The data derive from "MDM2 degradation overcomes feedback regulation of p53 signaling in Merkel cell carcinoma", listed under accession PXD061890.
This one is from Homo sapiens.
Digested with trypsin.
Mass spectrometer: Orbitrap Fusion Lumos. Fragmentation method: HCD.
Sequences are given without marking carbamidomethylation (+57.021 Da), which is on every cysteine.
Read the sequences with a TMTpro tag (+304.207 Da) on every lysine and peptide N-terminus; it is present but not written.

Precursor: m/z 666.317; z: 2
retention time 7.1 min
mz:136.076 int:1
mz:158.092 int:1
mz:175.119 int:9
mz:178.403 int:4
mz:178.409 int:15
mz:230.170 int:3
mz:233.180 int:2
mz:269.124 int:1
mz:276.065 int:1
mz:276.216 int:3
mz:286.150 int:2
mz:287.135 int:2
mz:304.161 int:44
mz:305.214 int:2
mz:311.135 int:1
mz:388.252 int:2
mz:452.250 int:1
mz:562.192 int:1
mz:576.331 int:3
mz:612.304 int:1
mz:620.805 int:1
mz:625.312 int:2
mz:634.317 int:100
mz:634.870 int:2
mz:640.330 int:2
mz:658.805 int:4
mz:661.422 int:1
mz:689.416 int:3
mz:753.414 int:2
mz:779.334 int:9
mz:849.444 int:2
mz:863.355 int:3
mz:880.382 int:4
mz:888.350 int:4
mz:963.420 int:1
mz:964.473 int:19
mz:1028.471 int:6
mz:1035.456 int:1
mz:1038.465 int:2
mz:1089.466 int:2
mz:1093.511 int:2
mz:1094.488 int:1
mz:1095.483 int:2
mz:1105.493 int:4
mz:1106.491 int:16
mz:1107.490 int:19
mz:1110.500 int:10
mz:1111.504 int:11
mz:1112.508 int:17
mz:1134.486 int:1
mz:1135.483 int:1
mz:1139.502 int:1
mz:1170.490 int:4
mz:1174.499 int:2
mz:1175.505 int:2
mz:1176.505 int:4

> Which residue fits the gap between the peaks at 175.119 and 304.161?
Delta = 129.042; match: glutamate (E) (residue mass 129.043).

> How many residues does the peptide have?
Peptide length = 8 residues.

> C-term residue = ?
Arginine (R).

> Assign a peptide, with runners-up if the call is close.
M(+15.99)TSICDER
Reliability: 99%

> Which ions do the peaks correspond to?
158.092 (y1-NH3), 175.119 (y1), 286.150 (y2-H2O), 287.135 (y2-NH3), 304.161 (y2), 305.214 (intact tag), 452.250 (b1), 562.192 (y4-NH3), 576.331 (b3-CH4SO), 634.317 (parent-CH4SO 2+), 640.330 (b3), 689.416 (b4-CH4SO), 753.414 (b4), 779.334 (y6), 849.444 (b5-CH4SO), 863.355 (y7-NH3), 880.382 (y7), 964.473 (b6-CH4SO), 1028.471 (b6), 1093.511 (b7-CH4SO), 1139.502 (b7-H2O)

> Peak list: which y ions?
y1, y2, y6 and y7.

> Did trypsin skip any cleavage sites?
None.

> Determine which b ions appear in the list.
b1, b3, b4 and b6.

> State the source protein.
ATP-citrate synthase (ACLY, P53396), residues 841 to 848.